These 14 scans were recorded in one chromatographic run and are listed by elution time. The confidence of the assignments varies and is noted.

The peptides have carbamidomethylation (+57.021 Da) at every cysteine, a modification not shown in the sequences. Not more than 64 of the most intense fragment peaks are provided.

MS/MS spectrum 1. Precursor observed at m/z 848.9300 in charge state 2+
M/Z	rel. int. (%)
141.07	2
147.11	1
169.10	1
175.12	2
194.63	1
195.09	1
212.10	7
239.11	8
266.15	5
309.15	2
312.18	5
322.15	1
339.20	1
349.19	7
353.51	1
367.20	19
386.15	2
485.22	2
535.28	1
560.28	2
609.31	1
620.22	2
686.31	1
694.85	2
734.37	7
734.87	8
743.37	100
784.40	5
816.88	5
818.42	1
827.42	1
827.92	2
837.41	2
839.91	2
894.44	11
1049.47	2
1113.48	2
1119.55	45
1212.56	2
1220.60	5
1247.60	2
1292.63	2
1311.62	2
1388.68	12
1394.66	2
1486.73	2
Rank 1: (carb)-PAPPATPGAPTSPAEHR 90%
Theoretical neutral mass: 1695.8329 Da
Precursor error: +7.4 ppm
Matched intensity: 79%
Peak labels: b1 (141.07), int. AP (169.10), y1 (175.12), b2 (212.10), int. APP (266.15), b3 (309.15), y2 (312.18), int. PPAT (367.20), y11++ (560.28), y5 (609.31), y14++ (694.85), y15-H2O++ (734.37), y15-H2O++ 13C (734.87), y15++ (743.37), parent-H2O++ (839.91), y8 (894.44), y11 (1119.55), y12 (1220.60), y14 (1388.68)

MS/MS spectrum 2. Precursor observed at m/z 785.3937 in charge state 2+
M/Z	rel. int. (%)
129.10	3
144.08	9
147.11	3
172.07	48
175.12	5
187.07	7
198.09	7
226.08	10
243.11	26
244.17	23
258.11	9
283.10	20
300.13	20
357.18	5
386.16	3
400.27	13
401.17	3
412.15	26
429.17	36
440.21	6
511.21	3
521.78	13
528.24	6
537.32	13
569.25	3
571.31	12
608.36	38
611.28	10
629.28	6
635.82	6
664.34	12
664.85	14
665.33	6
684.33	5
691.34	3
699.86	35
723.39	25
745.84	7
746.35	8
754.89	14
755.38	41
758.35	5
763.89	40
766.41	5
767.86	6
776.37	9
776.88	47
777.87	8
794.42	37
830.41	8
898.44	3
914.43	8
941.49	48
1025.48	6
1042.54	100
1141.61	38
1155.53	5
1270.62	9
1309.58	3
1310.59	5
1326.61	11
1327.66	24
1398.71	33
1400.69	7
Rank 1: (carb)-QAGEVTFADAHRPK 99%
Theoretical neutral mass: 1568.7696 Da
Precursor error: +2.1 ppm
Matched intensity: 79%
Peak labels: y1-H2O (129.10), a1 (144.08), y1 (147.11), b1 (172.07), int. GE (187.07), b2-NH3 (226.08), b2 (243.11), y2 (244.17), int. AGE (258.11), b3-NH3 (283.10), b3 (300.13), int. AGEV (357.18), y3 (400.27), a4 (401.17), b4-NH3 (412.15), b4 (429.17), b5-NH3 (511.21), y9++ (521.78), b5 (528.24), y4 (537.32), y10++ (571.31), y5 (608.36), b6-H2O (611.28), b6 (629.28), y11++ (635.82), y12++ (664.34), y12++ 13C (664.85), y13-NH3++ (691.34), y13++ (699.86), y6 (723.39), b7-H2O (758.35), parent-NH3++ (776.88), y7 (794.42), y8 (941.49), y9 (1042.54), y10 (1141.61), b12-NH3 (1309.58), b12-NH3 13C (1310.59), b12 (1326.61), y12 (1327.66), y13 (1398.71)

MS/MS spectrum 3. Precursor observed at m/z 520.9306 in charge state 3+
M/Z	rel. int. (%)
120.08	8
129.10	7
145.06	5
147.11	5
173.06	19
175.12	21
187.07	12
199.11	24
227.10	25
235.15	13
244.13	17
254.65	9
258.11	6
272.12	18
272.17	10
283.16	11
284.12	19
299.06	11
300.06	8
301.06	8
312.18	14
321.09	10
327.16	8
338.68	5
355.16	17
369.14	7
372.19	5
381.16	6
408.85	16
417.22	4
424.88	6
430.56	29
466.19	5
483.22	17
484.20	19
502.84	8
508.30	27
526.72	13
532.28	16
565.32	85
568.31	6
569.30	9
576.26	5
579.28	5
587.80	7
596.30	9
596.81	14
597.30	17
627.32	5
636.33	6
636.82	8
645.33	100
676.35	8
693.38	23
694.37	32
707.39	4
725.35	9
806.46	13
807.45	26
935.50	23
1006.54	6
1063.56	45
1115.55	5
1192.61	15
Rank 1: DGVPEGAQ(deam)LQGPVHR 80%; or DGVPEGAQLQ(deam)GPVHR 20%
Positional isomers that this scan does not fully resolve.
Peak labels for the leading candidate: a2 (145.06), b2 (173.06), y1 (175.12), int. EG (187.07), int. PE-CO (199.11), int. PE (227.10), a3 (244.13), y4++ (254.65), int. EGA (258.11), b3 (272.12), y5++ (283.16), int. PEG (284.12), y2 (312.18), y6-NH3++ (338.68), int. PEGA (355.16), y12+++ (430.56), int. PEGAQ(deam) (484.20), y4 (508.30), y10++ (532.28), y5 (565.32), y11-H2O++ (587.80), y11++ (596.81), y12-H2O++ (636.33), y12-NH3++ (636.82), y12++ (645.33), y6-NH3 (676.35), y6 (693.38), y7 (806.46), y8 (935.50), y9 (1006.54), y10 (1063.56), y11 (1192.61)

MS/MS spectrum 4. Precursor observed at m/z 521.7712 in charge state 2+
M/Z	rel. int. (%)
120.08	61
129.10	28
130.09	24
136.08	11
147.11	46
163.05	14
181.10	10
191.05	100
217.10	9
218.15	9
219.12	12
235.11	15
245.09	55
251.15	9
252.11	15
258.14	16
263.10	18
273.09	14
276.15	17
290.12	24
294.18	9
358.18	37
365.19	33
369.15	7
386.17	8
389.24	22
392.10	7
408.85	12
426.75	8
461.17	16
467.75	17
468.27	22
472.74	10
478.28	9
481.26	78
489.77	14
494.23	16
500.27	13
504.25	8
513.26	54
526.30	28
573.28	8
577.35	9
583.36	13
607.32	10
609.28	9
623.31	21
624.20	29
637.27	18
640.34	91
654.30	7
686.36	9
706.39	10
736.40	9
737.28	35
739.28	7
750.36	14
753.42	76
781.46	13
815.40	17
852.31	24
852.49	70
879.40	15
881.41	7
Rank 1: (carb)-M(ox)VINHLEK 99%
Theoretical neutral mass: 1041.5277 Da
Precursor error: +0.1 ppm
Matched intensity: 55%
Peak labels: y1-H2O (129.10), y1-NH3 (130.09), y1 (147.11), a1 (163.05), b1 (191.05), int. HL (251.15), int. NH (252.11), y2-H2O (258.14), y2 (276.15), b2 (290.12), int. INH (365.19), y3 (389.24), y7++ (426.75), int. INHL (478.28), parent-CH4SO++ (489.77), int. NHLE (494.23), parent-NH3++ (513.26), y4 (526.30), y5-NH3 (623.31), b5-NH3 (637.27), y5 (640.34), b5 (654.30), y6-NH3 (736.40), b6-NH3 (750.36), y6 (753.42), y7 (852.49), b7-NH3 (879.40)

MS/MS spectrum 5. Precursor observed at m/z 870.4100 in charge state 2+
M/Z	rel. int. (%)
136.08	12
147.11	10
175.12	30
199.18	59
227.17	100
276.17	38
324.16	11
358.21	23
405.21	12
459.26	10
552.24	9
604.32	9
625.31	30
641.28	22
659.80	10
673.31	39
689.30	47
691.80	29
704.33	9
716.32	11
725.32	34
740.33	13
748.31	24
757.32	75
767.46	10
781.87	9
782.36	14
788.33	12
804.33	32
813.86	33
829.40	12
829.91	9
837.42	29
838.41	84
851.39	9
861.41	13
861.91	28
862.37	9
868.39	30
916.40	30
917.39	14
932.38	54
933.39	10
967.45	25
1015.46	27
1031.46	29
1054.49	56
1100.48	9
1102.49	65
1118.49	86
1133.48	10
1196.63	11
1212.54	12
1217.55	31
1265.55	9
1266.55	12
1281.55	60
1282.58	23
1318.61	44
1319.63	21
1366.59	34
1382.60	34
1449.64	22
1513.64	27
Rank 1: ILMTYSVQDHM(ox)ETR 99%
Theoretical neutral mass: 1738.8018 Da
Precursor error: +2.1 ppm
Matched intensity: 71%
Peak labels: immonium Y (136.08), y1 (175.12), a2 (199.18), b2 (227.17), y2 (276.17), b3 (358.21), y3 (405.21), b4 (459.26), y4 (552.24), b5-H2O (604.32), y5-CH4SO (625.31), y10++ (641.28), y11-CH4SO++ (659.80), y5 (689.30), y11++ (691.80), y12-CH4SO++ (725.32), y6-CH4SO (740.33), y12-H2O++ (748.31), y12++ (757.32), y13-CH4SO++ (781.87), y6 (804.33), y13++ (813.86), parent-CH4SO++ (838.41), parent-H2O++ (861.41), parent-NH3++ (861.91), y7-CH4SO (868.39), y7 (932.38), y8-CH4SO (967.45), y8 (1031.46), y9-CH4SO (1054.49), y9-H2O (1100.48), y9 (1118.49), y10-CH4SO (1217.55), y10 (1281.55), y11 (1382.60), y12-CH4SO (1449.64), y12 (1513.64)

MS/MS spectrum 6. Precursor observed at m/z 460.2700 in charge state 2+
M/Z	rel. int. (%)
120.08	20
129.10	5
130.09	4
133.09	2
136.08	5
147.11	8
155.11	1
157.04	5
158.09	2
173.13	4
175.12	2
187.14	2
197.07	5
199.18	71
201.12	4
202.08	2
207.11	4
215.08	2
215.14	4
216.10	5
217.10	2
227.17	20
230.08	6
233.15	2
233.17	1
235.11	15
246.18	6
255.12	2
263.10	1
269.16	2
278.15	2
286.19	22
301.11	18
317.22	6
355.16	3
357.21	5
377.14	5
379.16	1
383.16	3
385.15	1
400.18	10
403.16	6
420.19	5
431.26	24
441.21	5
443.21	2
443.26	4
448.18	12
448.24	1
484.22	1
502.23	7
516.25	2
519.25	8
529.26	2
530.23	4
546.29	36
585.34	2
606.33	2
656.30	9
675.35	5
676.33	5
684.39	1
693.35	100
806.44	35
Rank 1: ILFN(deam)NAVK 85%
Theoretical neutral mass: 918.5175 Da
Precursor error: +8.7 ppm
Matched intensity: 72%
Peak labels: immonium F (120.08), y1-H2O (129.10), y1-NH3 (130.09), y1 (147.11), a2 (199.18), int. N(deam)N-CO (202.08), b2 (227.17), int. N(deam)N (230.08), int. FN(deam)-CO (235.11), y2 (246.18), int. FN(deam) (263.10), int. N(deam)NA (301.11), y3 (317.22), int. FN(deam)N (377.14), int. N(deam)NAV (400.18), y4 (431.26), int. FN(deam)NA (448.18), y5-NH3 (529.26), y5 (546.29), y6-NH3 (676.33), y6 (693.35), y7 (806.44)

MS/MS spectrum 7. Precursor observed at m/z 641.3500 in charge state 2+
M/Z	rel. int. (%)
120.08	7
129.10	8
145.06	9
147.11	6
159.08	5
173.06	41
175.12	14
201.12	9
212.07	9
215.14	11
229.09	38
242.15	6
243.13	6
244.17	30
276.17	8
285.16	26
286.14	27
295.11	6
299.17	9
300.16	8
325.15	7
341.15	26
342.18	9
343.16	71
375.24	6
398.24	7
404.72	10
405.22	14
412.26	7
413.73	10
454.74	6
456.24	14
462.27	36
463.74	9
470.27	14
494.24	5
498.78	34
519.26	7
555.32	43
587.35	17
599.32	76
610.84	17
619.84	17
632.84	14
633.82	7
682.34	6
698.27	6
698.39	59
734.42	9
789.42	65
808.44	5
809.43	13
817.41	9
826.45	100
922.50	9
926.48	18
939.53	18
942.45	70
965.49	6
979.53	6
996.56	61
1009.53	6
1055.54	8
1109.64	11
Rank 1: (carb)-ELGIQVHSVTR 99%
Theoretical neutral mass: 1280.6837 Da
Precursor error: +1.4 ppm
Matched intensity: 61%
Peak labels: a1 (145.06), b1 (173.06), y1 (175.12), int. VT (201.12), int. IQ (242.15), y2 (276.17), b2 (286.14), int. GIQ (299.17), b3-H2O (325.15), b3 (343.16), y3 (375.24), int. GIQV (398.24), y7-H2O++ (404.72), y7-NH3++ (405.22), int. LGIQ (412.26), y7++ (413.73), b4 (456.24), y4 (462.27), y8++ (470.27), y9++ (498.78), y10++ (555.32), y5 (599.32), parent-NH3++ (632.84), y6 (698.39), y7-H2O (808.44), y7-NH3 (809.43), y7 (826.45), y8-NH3 (922.50), y8 (939.53), y9-NH3 (979.53), y9 (996.56), y10 (1109.64)

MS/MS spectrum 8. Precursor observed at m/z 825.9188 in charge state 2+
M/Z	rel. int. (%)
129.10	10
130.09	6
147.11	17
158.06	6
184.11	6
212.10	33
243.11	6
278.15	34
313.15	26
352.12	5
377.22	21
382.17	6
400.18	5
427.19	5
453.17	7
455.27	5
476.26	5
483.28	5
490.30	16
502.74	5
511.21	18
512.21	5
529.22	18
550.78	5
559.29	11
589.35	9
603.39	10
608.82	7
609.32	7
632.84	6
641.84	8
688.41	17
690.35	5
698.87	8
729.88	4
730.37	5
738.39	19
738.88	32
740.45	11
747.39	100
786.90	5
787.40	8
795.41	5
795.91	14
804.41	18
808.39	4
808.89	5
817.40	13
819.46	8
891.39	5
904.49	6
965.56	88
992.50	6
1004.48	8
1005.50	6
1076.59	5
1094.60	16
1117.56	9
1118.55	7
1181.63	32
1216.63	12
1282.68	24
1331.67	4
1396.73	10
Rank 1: (carb)-NPNTSEPQHLLVMK 99%
Theoretical neutral mass: 1649.8195 Da
Precursor error: +2.1 ppm
Matched intensity: 74%
Peak labels: y1-H2O (129.10), y1-NH3 (130.09), y1 (147.11), b1 (158.06), int. PN-CO (184.11), int. PN (212.10), y2 (278.15), int. PNT (313.15), b3-NH3 (352.12), y3 (377.22), int. PNTS (400.18), b4-NH3 (453.17), int. PQHL (476.26), y8++ (483.28), y4 (490.30), int. PNTSE (529.22), int. PQHLL (589.35), y5 (603.39), y11-H2O++ (632.84), y11++ (641.84), int. PQHLLV (688.41), y12-NH3++ (690.35), y12++ (698.87), y13-H2O++ (738.39), y13-NH3++ (738.88), y6 (740.45), y13++ (747.39), parent-NH3++ (817.40), y8 (965.56), y9-H2O (1076.59), y9 (1094.60), y10 (1181.63), y11 (1282.68), y12 (1396.73)

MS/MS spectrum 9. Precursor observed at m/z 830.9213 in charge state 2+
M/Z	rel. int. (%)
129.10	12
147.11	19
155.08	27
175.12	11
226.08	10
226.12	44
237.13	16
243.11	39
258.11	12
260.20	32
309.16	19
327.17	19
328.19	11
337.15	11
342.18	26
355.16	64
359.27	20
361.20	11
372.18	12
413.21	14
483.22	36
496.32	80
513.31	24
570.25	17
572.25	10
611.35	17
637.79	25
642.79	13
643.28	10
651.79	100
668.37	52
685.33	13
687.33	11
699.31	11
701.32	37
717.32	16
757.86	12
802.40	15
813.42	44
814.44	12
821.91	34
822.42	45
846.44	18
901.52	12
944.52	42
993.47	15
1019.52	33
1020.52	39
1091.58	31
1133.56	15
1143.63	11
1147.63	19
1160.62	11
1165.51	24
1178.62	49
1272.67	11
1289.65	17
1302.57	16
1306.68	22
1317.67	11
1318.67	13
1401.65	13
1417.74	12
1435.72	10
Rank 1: PGAEQSFLYGN(deam)HVLK 99%
Theoretical neutral mass: 1659.8257 Da
Precursor error: +1.4 ppm
Matched intensity: 67%
Peak labels: y1-H2O (129.10), y1 (147.11), b2 (155.08), b3 (226.12), int. HV (237.13), int. EQ (258.11), y2 (260.20), a4 (327.17), b4-H2O (337.15), b4 (355.16), y3 (359.27), b5 (483.22), y4 (496.32), b6 (570.25), y5 (611.35), b12-H2O++ (642.79), b12-NH3++ (643.28), b12++ (651.79), y6 (668.37), b7-H2O (699.31), b13++ (701.32), b7 (717.32), b14++ (757.86), parent-H2O++ (821.91), parent-H2O++ 13C (822.42), y8 (944.52), b9 (993.47), y9 (1091.58), y10-H2O (1160.62), b11 (1165.51), y10 (1178.62), y11-NH3 (1289.65), b12 (1302.57), y11 (1306.68), b13 (1401.65), y12 (1435.72)

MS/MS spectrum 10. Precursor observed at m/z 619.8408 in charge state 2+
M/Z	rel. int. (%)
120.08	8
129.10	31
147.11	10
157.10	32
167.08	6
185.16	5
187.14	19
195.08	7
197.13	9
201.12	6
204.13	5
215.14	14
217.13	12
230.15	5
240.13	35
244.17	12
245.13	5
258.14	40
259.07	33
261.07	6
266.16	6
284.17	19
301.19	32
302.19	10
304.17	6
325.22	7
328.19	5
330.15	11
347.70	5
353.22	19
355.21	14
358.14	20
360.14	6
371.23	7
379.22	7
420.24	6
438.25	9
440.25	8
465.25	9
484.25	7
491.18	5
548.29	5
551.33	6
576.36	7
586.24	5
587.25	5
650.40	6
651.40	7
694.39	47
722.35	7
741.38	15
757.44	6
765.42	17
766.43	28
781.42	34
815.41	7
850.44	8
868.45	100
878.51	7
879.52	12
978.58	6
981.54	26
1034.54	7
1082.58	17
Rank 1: (carb)-LTISSPLEAHK 99%
Theoretical neutral mass: 1237.6667 Da
Precursor error: +0.3 ppm
Matched intensity: 57%
Peak labels: a1 (129.10), y1 (147.11), b1 (157.10), int. TI-CO (187.14), int. TI-H2O (197.13), int. IS (201.12), int. TI (215.14), a2 (230.15), b2-H2O (240.13), b2 (258.14), y2-H2O (266.16), y2 (284.17), y6++ (347.70), b3-H2O (353.22), y3 (355.21), b3 (371.23), b4-H2O (440.25), y4 (484.25), y6 (694.39), y7 (781.42), y8-H2O (850.44), y8 (868.45), y9 (981.54), y10 (1082.58)

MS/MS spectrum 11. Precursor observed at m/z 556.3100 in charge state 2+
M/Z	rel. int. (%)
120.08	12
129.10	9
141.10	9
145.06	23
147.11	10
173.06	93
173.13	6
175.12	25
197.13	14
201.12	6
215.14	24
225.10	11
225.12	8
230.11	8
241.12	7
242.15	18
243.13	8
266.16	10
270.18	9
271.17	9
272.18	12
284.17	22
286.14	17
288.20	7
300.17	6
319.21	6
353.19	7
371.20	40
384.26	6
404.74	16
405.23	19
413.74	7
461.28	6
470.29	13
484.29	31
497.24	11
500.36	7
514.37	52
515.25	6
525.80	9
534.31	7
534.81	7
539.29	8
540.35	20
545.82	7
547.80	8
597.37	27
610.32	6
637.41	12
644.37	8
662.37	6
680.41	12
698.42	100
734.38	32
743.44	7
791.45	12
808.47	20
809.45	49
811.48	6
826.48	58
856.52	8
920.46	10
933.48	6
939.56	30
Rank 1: (carb)-EIQTLLSHK 99%
Theoretical neutral mass: 1110.6033 Da
Precursor error: +1.9 ppm
Matched intensity: 67%
Peak labels: y1-H2O (129.10), a1 (145.06), y1 (147.11), b1 (173.06), int. LS-CO (173.13), int. TL-H2O (197.13), int. LS (201.12), int. TL (215.14), int. SH (225.10), int. QT (230.11), int. IQ (242.15), y2-H2O (266.16), y2 (284.17), b2 (286.14), y3 (371.20), y7-H2O++ (404.74), y7-NH3++ (405.23), y7++ (413.74), y8-H2O++ (461.28), y8++ (470.29), y4 (484.29), b4-H2O (497.24), b4 (515.25), y5 (597.37), b5-H2O (610.32), y6-H2O (680.41), y6 (698.42), y7-H2O (808.47), y7-NH3 (809.45), y7 (826.48), y8 (939.56)

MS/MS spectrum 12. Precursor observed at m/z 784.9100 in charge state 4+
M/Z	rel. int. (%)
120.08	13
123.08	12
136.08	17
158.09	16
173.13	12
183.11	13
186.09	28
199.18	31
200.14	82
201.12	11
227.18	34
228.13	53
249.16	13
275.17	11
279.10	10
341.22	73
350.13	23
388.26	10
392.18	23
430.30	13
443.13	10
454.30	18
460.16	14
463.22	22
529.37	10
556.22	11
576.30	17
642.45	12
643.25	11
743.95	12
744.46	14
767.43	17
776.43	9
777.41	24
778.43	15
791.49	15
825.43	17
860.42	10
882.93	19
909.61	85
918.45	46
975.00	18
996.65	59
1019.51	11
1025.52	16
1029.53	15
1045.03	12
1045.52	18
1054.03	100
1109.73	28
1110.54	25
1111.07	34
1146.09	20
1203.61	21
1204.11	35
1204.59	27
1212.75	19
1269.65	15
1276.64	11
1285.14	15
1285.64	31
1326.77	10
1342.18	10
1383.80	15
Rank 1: NLLILYDAIGTLADSVGHHLNQPEYIQK with an M+1 precursor 90%
Theoretical neutral mass: 3134.6400 Da
Matched intensity: 57%
Peak labels: immonium Y (136.08), int. LL-CO (199.18), a2 (200.14), int. LL (227.18), b2 (228.13), y2 (275.17), int. YD (279.10), b3 (341.22), int. YDA (350.13), y3 (388.26), int. LYD (392.18), b4 (454.30), int. LYDA (463.22), y6 (777.41), y14++ (825.43), y15++ (882.93), y16++ (918.45), y17++ (975.00), y8 (1019.51), y18++ (1025.52), y19-H2O++ (1045.03), y19-NH3++ (1045.52), y19++ (1054.03), y21++ (1146.09), y22++ (1203.61), y22++ 13C (1204.11), y10 (1269.65), y23-NH3++ (1276.64), y23++ (1285.14), y23++ 13C (1285.64)

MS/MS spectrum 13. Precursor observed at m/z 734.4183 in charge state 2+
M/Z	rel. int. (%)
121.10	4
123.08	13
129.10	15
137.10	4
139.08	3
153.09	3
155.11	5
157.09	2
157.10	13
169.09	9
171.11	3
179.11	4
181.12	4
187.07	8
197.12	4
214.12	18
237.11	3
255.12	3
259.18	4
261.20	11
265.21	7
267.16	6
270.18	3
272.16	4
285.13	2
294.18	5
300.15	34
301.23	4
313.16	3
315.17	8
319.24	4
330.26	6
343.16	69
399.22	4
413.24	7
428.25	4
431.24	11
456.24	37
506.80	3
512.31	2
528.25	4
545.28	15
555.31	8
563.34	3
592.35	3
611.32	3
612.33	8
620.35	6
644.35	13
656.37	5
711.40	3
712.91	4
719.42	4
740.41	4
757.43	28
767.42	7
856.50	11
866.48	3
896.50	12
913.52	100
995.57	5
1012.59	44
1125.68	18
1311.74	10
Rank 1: (carb)-IGELVGVLVNHFK 99%
Theoretical neutral mass: 1466.8245 Da
Precursor error: -1.7 ppm
Matched intensity: 78%
Peak labels: a1 (129.10), b1 (157.10), int. GE (187.07), b2 (214.12), int. LVG (270.18), int. HF (285.13), y2 (294.18), int. GEL (300.15), a3 (315.17), b3 (343.16), int. GELV (399.22), a4 (428.25), y3 (431.24), b4 (456.24), y9++ (506.80), y4-NH3 (528.25), y4 (545.28), b5 (555.31), y10++ (563.34), b6 (612.33), y5 (644.35), y12++ (656.37), b7 (711.40), y6-NH3 (740.41), y6 (757.43), y7 (856.50), y8-NH3 (896.50), y8 (913.52), y9-NH3 (995.57), y9 (1012.59), y10 (1125.68), y12 (1311.74)

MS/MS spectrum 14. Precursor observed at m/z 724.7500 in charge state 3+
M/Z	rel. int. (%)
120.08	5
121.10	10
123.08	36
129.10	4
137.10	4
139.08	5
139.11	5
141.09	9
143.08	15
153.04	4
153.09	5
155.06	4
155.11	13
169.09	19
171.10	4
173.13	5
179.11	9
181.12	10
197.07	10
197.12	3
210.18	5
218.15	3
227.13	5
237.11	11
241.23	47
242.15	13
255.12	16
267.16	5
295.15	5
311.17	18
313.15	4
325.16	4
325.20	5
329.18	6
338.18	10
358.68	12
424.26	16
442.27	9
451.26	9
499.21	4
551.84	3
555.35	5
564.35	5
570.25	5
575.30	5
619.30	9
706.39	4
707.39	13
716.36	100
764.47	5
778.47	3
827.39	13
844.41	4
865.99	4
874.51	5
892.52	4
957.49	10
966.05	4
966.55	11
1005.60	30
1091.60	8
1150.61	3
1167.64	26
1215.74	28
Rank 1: (carb)-VVSLLLSHLPLLQPGNTEAK 99%
Theoretical neutral mass: 2171.2314 Da
Precursor error: -1.5 ppm
Matched intensity: 54%
Peak labels: y1-H2O (129.10), b1 (143.08), y2 (218.15), b2 (242.15), b3-H2O (311.17), b3 (329.18), int. LSH (338.18), y7++ (358.68), b4-H2O (424.26), b4 (442.27), int. LLSH (451.26), int. PGNTE (499.21), b10++ (551.84), b5 (555.35), int. PGNTEA (570.25), y6 (619.30), y7 (716.36), y8-NH3 (827.39), y8 (844.41), y16++ (865.99), b8-H2O (874.51), b8 (892.52), y9 (957.49), y18++ (966.05), b9 (1005.60), y11-NH3 (1150.61), y11 (1167.64), b11 (1215.74)

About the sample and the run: Derived from Homo sapiens. Sample details: run type: fraction series; strain: HEK293; material: cells; fraction: 09. Protein cleavage by trypsin. Note that fragmentation was by HCD.